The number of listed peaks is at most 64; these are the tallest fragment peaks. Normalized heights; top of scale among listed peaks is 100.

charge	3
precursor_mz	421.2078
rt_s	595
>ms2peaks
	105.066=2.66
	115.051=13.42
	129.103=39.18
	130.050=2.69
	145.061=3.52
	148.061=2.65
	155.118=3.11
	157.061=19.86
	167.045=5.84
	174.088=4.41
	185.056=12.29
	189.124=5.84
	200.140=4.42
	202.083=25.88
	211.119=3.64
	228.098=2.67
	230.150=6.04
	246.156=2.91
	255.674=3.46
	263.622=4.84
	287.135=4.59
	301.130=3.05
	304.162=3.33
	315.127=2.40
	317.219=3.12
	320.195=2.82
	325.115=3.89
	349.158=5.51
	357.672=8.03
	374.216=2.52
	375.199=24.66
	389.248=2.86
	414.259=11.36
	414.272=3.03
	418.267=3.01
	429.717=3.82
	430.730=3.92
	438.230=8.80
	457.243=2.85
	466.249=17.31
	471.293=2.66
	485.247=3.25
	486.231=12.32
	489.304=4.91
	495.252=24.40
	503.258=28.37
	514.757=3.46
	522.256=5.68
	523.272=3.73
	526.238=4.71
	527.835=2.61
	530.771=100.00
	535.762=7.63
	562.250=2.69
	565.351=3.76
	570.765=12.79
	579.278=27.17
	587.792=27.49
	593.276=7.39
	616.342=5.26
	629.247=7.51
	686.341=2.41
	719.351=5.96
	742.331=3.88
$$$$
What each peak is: 530.771 -> y9^2 | 503.258 -> y4 | 587.792 -> y10^2 | 579.278 -> y10-NH3^2 | 202.083 -> b2 | 375.199 -> y3 | 495.252 -> y8^2 | 486.231 -> y4-NH3 | 185.056 -> b2-NH3 | 438.230 -> y7^2 | 629.247 -> b6-NH3 | 719.351 -> y6 | 522.256 -> y9-NH3^2 | 616.342 -> y5 | 263.622 -> b5-NH3^2 | 526.238 -> b5-NH3 | 287.135 -> y2-NH3 | 174.088 -> a2 | 742.331 -> b7-NH3 | 429.717 -> y7-NH3^2 | 304.162 -> y2 | 485.247 -> y4-H2O | 130.050 -> y1-H2O | 148.061 -> y1 | 315.127 -> b6-NH3^2
Best candidate: SNANRCLQARE
Est. probability: 0.99
Alternative assignments: none in contention
Modified residues: none | Molecular formula: C48H84N20O18S | Calculated mass: 1260.5993 Da | Precursor mass error: +1.8 ppm | Matched intensity: 59% | Bond coverage: 10 of 10 | Precursor neutral mass: 1260.602 Da | Order taken from the database: none

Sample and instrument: The sample comes from Mus musculus. Was there a digestion step? No, the peptides were measured without protease treatment. Acquired with HCD fragmentation.